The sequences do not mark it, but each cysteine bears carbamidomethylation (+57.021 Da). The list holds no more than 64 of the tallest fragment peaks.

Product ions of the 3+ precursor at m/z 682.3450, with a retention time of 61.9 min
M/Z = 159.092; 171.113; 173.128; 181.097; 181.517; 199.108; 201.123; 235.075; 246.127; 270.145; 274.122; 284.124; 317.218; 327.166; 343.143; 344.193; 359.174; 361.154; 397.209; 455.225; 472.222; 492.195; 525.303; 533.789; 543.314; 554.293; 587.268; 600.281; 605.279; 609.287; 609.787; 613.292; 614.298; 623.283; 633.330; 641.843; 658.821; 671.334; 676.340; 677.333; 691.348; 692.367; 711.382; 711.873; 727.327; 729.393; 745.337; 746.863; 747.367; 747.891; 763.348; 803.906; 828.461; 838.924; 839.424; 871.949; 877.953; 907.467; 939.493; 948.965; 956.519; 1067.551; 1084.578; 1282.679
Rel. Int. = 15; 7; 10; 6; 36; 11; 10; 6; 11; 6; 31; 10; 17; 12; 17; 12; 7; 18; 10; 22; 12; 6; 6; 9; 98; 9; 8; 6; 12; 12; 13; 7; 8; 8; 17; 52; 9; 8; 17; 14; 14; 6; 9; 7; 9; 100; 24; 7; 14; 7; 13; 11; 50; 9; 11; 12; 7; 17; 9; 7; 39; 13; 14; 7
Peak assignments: 317.218 y3, 543.314 y5, 729.393 y6, 828.461 y7, 956.519 y8, 1084.578 y9, 1282.679 y11, 641.843 y11^2, 692.367 y12^2, 274.122 b2, 361.154 b3, 605.279 b5, 763.348 b7, 525.303 y5-H2O, 711.382 y6-H2O, 939.493 y8-NH3, 1067.551 y9-NH3, 533.789 y9-H2O^2, 633.330 y11-NH3^2, 711.873 y13-H2O^2, 343.143 b3-H2O, 587.268 b5-H2O, 745.337 b7-H2O, 246.127 a2, 676.340 p-H2O^3, 171.113 int GL, 173.128 int SI-CO, 181.097 int TP-H2O, 199.108 int TP, 201.123 int SI, 284.124 int PEG, 327.166 int PTQ, 397.209 int PEGL, 455.225 int PTQQ, 492.195 int CSIM, 554.293 int PTQQV, 159.092 W immonium
Call: ICSIMGTPTQQVWPEGLK - high
PTMs: only the fixed ones | Chemical formula: C90H145N23O27S2 | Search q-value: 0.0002 | Protein's organism: Chlamydomonas reinhardtii

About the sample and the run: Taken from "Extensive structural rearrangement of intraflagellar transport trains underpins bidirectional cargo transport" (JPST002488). The sample derives from Chlamydomonas reinhardtii. Deciliated cilia cross-linked in situ with 1 mM DSSO, acetone precipitated, reduced, alkylated, digested with trypsin/LysC, C18 desalted, fractionated by Superdex 30 size exclusion chromatography; Orbitrap Eclipse LC-MS with FAIMS at several compensation voltages. Sample details: strain: CC-4422 (dhc1b-3, mt+); genotype: dhc1b-3 temperature-sensitive dynein-2 heavy chain mutant; material: cilia; treatment: 34 °C for 10 hours, in situ DSSO cross-linking; medium: Tris-acetate-phosphate (TAP); extract: DSSO cross-linked peptides, size exclusion chromatography fraction; fraction: SEC C4. Digestion: trypsin. The instrument was Orbitrap Eclipse.